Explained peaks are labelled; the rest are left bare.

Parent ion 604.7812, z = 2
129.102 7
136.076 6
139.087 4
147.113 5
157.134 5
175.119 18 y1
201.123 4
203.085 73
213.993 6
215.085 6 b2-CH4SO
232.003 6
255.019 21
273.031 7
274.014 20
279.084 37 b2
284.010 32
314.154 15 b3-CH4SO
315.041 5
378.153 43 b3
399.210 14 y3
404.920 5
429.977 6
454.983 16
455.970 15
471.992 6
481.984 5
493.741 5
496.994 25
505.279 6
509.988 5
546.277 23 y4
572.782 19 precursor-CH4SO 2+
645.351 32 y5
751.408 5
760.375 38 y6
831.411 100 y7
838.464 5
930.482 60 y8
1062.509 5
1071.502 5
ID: M(ox)MVADVFSHR
Match confidence: 55%
Runners-up: MM(ox)VADVFSHR (prob. 40%)

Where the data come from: Species sampled: Homo sapiens. The proteins had been digested by trypsin. The fragments were produced by HCD.